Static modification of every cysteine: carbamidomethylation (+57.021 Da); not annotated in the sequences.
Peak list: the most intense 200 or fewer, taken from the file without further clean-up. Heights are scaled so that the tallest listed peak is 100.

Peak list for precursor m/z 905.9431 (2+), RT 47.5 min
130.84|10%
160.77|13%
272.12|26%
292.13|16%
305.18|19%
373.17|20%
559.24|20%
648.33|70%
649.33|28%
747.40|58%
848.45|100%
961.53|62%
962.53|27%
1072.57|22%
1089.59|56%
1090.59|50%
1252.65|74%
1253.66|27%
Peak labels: 305.18 is y3 | 648.33 is y7 | 747.40 is y8 | 848.45 is y9 | 961.53 is y10 | 1089.59 is y11 | 1252.65 is y12 | 272.12 is b2 | 373.17 is b3 | 559.24 is b5 | 1072.57 is y11-NH3 | 292.13 is internal YQ | 649.33 is y7 isotope | 962.53 is y10 isotope | 1090.59 is y11 isotope | 1253.66 is y12 isotope
Candidate: K[+27.9949]DTGEYQLTVSNAAGTK
Estimated confidence: 0.55
Other candidates: [+27.9949]-KDTGEYQLTVSNAAGTK 0.35
Source protein: Titin (Ttn, A2ASS6)
Location: 19365-19381
Species: Mus musculus

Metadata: The sample was taken from Mus musculus. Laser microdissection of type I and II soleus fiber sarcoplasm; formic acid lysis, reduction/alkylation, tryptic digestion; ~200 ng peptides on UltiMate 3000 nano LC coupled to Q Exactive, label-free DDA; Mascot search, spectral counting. Sample details: material: soleus muscle fiber sarcoplasm, laser-microdissected; extract: tryptic digest. Protein digestion was performed with trypsin. For these measurements the instrument was Q Exactive.